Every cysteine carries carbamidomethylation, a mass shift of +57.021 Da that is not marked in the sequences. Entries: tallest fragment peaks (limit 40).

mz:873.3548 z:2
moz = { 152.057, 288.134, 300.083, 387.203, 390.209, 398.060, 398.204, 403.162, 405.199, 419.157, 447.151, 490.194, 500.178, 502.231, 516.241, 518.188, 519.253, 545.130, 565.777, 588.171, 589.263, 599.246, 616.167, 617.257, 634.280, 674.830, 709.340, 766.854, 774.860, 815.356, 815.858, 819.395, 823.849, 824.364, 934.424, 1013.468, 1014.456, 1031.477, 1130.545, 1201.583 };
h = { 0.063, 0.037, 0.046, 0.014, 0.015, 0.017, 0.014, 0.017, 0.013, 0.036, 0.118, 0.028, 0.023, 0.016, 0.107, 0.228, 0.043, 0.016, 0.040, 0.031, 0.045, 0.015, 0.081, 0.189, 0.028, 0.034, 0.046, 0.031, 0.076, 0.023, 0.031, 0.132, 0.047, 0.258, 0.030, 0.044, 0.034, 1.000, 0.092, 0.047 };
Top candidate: DDS(+79.97)FAVPDGKDENTR
Certainty: 0.99
PTMs: phosphorylation on S3; Chemical formula: C68H105N20O32P; Calculated mass: 1744.6941 Da; Matched intensity: 85%; Bond coverage: 9 of 14; Observed mass: 1744.695 Da
Fragment annotation: 300.083 b3-H3PO4, 390.209 y3, 398.060 b3, 398.204 int. PDGK, 447.151 b4-H3PO4, 502.231 y4-NH3, 516.241 y9²⁺, 518.188 b5-H3PO4, 519.253 y4, 545.130 b4, 565.777 y10²⁺, 588.171 a5, 616.167 b5, 617.257 b6-H3PO4, 634.280 y5, 674.830 y12²⁺, 709.340 y13-H3PO4²⁺, 766.854 y14-H3PO4²⁺, 819.395 y7, 824.364 parent-H3PO4²⁺, 934.424 y8, 1013.468 y9-H2O, 1014.456 b10-H3PO4, 1031.477 y9, 1130.545 y10, 1201.583 y11

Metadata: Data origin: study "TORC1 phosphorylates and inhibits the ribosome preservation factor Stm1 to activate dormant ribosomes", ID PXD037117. Species listed for the study: Saccharomyces cerevisiae and Homo sapiens. Instrument used: Orbitrap Fusion Lumos.